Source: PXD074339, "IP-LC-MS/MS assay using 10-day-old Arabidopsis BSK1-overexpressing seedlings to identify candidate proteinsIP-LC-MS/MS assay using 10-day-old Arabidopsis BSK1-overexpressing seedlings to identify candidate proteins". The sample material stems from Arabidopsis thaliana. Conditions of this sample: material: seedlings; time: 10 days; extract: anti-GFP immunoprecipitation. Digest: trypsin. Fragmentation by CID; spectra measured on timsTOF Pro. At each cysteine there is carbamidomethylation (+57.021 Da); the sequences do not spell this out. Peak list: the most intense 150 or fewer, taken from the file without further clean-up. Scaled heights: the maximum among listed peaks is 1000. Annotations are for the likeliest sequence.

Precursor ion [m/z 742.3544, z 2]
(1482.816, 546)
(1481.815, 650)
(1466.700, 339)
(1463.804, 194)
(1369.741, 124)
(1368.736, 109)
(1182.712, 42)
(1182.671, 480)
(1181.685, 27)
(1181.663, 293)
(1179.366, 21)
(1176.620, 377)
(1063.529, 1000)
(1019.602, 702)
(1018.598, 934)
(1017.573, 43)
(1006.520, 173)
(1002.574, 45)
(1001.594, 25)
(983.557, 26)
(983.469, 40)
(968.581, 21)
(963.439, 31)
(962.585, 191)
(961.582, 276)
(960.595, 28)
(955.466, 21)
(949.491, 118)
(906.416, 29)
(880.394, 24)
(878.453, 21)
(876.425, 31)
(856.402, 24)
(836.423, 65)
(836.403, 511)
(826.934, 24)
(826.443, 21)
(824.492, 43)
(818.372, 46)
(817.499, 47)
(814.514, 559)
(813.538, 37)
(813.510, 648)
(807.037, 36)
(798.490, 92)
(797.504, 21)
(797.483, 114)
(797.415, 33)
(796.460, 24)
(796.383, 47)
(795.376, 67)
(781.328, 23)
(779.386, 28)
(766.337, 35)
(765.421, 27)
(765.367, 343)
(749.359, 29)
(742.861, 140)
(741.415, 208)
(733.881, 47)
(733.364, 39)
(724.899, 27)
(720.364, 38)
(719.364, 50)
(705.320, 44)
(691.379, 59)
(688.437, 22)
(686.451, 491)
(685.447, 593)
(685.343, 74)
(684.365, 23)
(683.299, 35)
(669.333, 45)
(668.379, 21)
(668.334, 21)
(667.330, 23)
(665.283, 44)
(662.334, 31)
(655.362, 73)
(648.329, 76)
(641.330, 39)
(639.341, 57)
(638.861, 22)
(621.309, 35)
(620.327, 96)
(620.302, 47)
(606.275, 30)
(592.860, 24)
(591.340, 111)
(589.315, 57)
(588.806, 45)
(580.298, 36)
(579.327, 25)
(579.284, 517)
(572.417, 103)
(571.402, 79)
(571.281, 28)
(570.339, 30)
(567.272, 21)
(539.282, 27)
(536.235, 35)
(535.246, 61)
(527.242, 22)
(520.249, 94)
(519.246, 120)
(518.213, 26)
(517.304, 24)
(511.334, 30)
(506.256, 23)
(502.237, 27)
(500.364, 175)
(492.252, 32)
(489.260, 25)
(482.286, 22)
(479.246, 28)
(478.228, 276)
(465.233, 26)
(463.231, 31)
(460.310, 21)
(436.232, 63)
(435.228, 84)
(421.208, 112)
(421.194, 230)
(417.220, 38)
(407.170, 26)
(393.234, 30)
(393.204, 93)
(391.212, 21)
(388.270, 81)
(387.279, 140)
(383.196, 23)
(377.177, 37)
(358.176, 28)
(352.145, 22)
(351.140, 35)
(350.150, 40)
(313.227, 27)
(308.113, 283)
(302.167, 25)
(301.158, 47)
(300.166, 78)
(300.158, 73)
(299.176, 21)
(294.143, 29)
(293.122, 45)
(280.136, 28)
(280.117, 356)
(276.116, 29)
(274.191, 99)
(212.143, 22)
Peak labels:
y3 377.177
y4 478.228
y5 579.284
y6 765.367
y7 836.403
y8 949.491
y9 1006.520
y10 1063.529
y11 1176.620
y11^2 588.806
y12^2 662.334
b2 308.113
b3 421.194
b5 535.246
b6 648.329
b7 719.364
y7-H2O 818.372
y11-NH3^2 580.298
a2 280.117
a3 393.204
a6 620.327
precursor-H2O^2 733.364
int. GGLA 299.176
b7 iso1 720.364
Interpretation: CFIGGLAWTTSDR [99%]
Formula: C65H98N18O20S
Monoisotopic mass: 1482.6925 Da
Error: +1.1 ppm
Explained intensity: 29%
Cleavages seen: 10 of 12
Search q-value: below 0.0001
Order not fixed by the main ion series: S11-R13